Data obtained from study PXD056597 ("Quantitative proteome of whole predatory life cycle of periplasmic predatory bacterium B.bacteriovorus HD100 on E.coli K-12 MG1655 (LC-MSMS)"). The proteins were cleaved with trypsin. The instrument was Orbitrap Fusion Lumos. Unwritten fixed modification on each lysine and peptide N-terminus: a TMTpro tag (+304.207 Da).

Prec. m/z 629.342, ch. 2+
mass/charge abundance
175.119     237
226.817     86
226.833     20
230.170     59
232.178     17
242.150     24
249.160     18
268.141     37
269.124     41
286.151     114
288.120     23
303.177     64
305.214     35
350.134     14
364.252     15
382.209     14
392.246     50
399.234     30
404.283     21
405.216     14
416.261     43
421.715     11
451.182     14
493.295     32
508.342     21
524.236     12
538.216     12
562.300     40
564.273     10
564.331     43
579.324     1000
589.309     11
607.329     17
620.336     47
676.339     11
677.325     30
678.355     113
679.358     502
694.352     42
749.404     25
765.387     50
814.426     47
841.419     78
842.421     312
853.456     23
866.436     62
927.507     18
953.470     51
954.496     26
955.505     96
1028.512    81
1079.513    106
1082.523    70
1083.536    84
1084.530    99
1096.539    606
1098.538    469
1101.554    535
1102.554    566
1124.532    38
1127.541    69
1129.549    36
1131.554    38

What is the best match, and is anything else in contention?
STADYIQR, 99%

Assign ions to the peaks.
y1	175.119
internal-IQ	242.150
y2-NH3	286.151
internal-TAD	288.120
y2	303.177
cleaved tag	305.214
internal-ADY	350.134
a1	364.252
b1	392.246
y3-NH3	399.234
internal-YIQ	405.216
y3	416.261
internal-TADY	451.182
b2	493.295
y4-NH3	562.300
b3	564.331
y4	579.324
precursor-H2O^2	620.336
y5-H2O	676.339
y5-NH3	677.325
b4	679.358
y5	694.352
y6	765.387
a5	814.426
b5	842.421
y7	866.436
a6	927.507
b6	955.505

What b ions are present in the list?
b1, b2, b3, b4, b5 and b6.

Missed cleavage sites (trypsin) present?
No, none.